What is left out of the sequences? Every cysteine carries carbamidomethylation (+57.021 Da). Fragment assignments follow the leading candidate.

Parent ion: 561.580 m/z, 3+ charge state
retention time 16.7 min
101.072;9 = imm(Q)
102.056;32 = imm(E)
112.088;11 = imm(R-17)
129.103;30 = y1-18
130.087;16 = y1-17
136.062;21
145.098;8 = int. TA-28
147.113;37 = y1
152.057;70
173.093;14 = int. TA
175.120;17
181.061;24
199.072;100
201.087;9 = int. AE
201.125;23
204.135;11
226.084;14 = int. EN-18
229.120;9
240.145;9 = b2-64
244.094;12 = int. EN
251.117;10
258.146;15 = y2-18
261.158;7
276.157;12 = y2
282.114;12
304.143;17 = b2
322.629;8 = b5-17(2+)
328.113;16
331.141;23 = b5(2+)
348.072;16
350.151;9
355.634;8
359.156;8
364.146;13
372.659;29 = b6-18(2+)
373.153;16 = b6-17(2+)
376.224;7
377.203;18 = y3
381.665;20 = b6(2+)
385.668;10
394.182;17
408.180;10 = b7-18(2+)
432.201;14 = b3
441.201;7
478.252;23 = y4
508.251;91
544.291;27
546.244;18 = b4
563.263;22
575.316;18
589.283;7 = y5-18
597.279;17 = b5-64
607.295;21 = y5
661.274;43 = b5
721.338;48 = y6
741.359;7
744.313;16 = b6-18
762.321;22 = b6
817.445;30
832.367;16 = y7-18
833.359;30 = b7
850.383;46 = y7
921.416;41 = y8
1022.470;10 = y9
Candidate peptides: {"RM[+15.9949]QNDTAENETTEK": 0.99}
PTMs: oxidation on M2
Chemical formula: C64H107N21O30S
Matched intensity: 55%
Bonds covered: 12 of 13
Protein's organism: Homo sapiens
Order taken from the database: R1-M2

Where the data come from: The sample was taken from Homo sapiens. Sample conditions: material: cells; extract: HLA class I bound peptides (immunoprecipitation); fraction: SCX fraction 1. MS/MS fragmentation: HCD.